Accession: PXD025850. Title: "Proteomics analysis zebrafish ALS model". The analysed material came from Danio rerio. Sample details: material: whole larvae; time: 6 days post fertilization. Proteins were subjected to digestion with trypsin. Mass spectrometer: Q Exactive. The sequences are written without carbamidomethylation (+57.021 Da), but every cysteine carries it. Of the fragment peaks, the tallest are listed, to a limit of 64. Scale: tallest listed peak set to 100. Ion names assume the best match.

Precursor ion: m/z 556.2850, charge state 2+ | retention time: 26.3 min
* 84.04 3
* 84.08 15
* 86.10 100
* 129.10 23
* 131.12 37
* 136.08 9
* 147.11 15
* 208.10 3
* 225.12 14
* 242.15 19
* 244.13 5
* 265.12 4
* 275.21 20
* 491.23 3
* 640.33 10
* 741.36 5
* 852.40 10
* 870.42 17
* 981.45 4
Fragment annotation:
  147.11 y1 +K
  275.21 y2 +K
  640.33 y5 +SYD
  870.42 y7 +ET
  242.15 b2 +LQ
  129.10 y1-H2O
  852.40 y7-H2O
  981.45 y8-NH3
  491.23 y8-NH3²⁺
  225.12 b2-NH3
  244.13 internal DK
  84.04 immonium E-H2O
  84.08 immonium K-NH3
  86.10 immonium L/I
  136.08 immonium Y
Possible peptides: {"LQETSYDKK": "secure"}
Monoisotopic mass: 1110.5557 Da
Mass error: -0.2 ppm
Neutral mass: 1110.555 Da
Order taken from the database: L1-Q2, E3-T4, S5-D7